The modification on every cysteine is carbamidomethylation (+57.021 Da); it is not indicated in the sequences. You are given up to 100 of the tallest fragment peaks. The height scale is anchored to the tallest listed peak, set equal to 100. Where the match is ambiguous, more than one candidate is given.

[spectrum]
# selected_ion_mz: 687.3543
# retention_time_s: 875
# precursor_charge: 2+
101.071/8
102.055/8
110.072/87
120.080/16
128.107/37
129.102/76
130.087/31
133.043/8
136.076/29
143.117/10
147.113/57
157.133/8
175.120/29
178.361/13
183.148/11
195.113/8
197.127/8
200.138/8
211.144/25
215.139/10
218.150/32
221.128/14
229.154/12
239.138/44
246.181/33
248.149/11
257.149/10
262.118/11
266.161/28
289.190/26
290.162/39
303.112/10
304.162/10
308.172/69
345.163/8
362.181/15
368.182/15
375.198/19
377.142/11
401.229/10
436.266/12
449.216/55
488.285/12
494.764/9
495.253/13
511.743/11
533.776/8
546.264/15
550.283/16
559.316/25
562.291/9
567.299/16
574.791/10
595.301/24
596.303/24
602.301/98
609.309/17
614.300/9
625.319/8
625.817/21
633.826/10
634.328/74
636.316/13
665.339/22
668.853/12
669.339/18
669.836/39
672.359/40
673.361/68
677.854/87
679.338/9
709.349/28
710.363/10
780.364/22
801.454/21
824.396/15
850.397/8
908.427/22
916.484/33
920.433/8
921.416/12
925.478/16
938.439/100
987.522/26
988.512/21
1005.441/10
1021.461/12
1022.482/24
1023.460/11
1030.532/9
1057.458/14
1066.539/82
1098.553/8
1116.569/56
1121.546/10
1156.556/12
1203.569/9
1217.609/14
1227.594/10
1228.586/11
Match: GLHKNDFICAAK
Chance of being right: 99%
Other possibilities: none close
Modifications: only the fixed ones | Formula: C60H96N18O17S | Error: +1.4 ppm | Explained intensity: 40% | Bond coverage: 9 of 11 | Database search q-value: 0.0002 | Residues whose order the peaks leave open: G1-L2, F7-I8
Peak labels: {"147.113": "y1", "218.150": "y2", "289.190": "y3", "449.216": "y4", "824.396": "y7", "938.439": "y8", "1066.539": "y9", "533.776": "y9++", "602.301": "y10++", "308.172": "b3", "436.266": "b4", "665.339": "b6", "925.478": "b8", "1156.556": "b10", "1227.594": "b11", "614.300": "b11++", "129.102": "y1-H2O", "130.087": "y1-NH3", "200.138": "y2-H2O", "920.433": "y8-H2O", "921.416": "y8-NH3", "290.162": "b3-H2O", "143.117": "a2", "303.112": "int. CAA", "377.142": "int. NDF", "110.072": "Imm-H", "120.080": "Imm-F", "133.043": "Imm-C(cam)"}

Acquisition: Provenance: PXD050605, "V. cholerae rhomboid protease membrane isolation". The sample originates from Vibrio cholerae O1 biovar El Tor str. N16961. Enzyme used for proteolysis: trypsin. Instrument for these spectra: Orbitrap Fusion Lumos.